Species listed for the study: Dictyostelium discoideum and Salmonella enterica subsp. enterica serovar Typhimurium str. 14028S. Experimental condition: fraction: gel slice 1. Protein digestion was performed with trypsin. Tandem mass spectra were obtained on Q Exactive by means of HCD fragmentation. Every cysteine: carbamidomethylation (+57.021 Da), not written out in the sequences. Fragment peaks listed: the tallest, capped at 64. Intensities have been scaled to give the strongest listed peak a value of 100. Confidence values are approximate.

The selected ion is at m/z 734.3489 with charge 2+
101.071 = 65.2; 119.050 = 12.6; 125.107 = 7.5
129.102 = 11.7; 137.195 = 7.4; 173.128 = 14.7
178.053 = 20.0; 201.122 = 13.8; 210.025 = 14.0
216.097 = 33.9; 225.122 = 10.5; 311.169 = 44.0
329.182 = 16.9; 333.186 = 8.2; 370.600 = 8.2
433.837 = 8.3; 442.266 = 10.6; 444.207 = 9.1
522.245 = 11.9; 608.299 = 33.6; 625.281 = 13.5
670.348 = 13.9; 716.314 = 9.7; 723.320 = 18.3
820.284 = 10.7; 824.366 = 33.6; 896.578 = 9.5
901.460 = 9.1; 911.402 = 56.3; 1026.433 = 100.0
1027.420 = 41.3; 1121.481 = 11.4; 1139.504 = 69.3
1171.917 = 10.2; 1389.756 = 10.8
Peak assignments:
333.19 → y(3) +TGR
608.30 → y(6) +STS
723.32 → y(7) +D
824.37 → y(8) +T
911.40 → y(9) +S
1026.43 → y(10) +D
1139.50 → y(11) +L
201.12 → b(2) +IS
329.18 → b(3) +Q
442.27 → b(4) +L
1121.48 → y(11)-H2O
625.28 → y(12)-H2O++
311.17 → b(3)-H2O
173.13 → a(2)
216.10 → int SQ
444.21 → int SQLD
101.07 → imm Q
Matches: {"ISQLDSTDSTSTGR": "99%"}
Modified residues: none; Monoisotopic mass: 1466.6849 Da; Intensity explained: 71%; Cleavages seen: 8 of 13; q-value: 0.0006; Species: Dictyostelium discoideum; Residues the ladder does not order: I1-S2, S9-S11, T12-R14